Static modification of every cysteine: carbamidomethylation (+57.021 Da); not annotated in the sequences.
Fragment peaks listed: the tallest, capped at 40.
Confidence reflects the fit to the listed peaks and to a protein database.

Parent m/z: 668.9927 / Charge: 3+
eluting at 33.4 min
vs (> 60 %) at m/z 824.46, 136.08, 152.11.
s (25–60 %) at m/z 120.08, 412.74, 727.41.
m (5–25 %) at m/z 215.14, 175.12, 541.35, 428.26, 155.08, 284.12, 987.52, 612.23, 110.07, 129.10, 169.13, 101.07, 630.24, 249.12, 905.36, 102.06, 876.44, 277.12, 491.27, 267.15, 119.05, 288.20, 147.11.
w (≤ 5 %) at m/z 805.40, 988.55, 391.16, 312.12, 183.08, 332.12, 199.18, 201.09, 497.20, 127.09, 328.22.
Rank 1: EAEGQDFQLYPGELGK(cr)R [99%]
Bonds covered: 9 of 16
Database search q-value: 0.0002
Source protein: Probable Fe(2+)-trafficking protein (yggX, P0A8P4)
Residues: 13-29
Species: Escherichia coli
Precursor neutral mass: 2003.956 Da
Order not shown by the fragments: E1-A2, E3-D6, F7-Q8, G12-E13, G15-K16
Labelled peaks: 175.12 is y1; 428.26 is y3; 541.35 is y4; 727.41 is y6; 824.46 is y7; 412.74 is y7^2; 987.52 is y8; 201.09 is b2; 630.24 is b6; 905.36 is b8; 183.08 is b2-H2O; 312.12 is b3-H2O; 497.20 is b5-H2O; 612.23 is b6-H2O; 102.06 is a1; 127.09 is int PG-CO; 155.08 is int PG; 284.12 is int PGE; 391.16 is int QDF; 101.07 is imm. Q; 120.08 is imm. F; 136.08 is imm. Y

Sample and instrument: Derived from Escherichia coli. Recorded for this sample: material: whole-cell protein; genotype: wild type; extract: crotonyl-lysine peptide enrichment. Peptides were generated by digestion with trypsin. Instrument used: Q Exactive. Fragmentation used: HCD.